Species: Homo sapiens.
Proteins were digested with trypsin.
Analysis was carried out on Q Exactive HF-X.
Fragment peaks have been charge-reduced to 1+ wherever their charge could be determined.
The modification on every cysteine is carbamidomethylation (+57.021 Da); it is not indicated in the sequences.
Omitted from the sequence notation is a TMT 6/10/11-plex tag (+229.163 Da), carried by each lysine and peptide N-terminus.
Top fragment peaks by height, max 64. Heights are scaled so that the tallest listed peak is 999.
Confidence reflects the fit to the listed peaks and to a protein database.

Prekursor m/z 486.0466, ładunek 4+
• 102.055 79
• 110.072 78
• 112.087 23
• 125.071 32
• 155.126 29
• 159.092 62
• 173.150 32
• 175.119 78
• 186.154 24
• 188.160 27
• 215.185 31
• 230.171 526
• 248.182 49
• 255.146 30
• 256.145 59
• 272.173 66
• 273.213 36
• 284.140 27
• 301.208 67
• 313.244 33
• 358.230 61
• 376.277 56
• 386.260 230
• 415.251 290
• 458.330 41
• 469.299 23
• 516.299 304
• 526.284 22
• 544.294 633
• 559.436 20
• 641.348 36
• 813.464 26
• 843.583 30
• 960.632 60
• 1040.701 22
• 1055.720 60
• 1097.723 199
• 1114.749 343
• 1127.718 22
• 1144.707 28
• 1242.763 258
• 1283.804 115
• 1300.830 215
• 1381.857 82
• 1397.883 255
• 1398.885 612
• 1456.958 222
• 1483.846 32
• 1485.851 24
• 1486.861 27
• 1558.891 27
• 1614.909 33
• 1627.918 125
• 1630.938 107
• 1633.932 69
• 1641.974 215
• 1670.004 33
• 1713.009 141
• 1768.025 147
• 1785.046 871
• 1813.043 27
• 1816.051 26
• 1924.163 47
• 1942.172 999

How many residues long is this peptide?
Residues: 12.

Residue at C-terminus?
R, that is, arginine.

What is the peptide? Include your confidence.
AGGEPWGAKKPR (confidence 99%)

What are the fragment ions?
102.055 [imm. E], 112.087 [imm. R-NH3], 159.092 [imm. W], 175.119 [y1], 230.171 [intact tag], 255.146 [y2-NH3], 272.173 [y2], 273.213 [a1], 301.208 [b1], 358.230 [b2], 415.251 [b3], 516.299 [a4], 526.284 [b4-H2O], 544.294 [b4], 641.348 [b5], 843.583 [int GAKK], 1040.701 [y5-NH3], 1097.723 [y6-NH3], 1114.749 [y6], 1283.804 [y7-NH3], 1300.830 [y7], 1397.883 [y8], 1670.004 [b10]

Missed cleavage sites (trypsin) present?
missed=1; after K9.

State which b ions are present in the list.
b1, b2, b3, b4, b5 and b10.

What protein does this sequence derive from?
Cell cycle and apoptosis regulator protein 2 (CCAR2, Q8N163), residues 207 to 218.

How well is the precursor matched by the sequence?
m/z calculated: 486.0464. Resulting error: +0.4 ppm.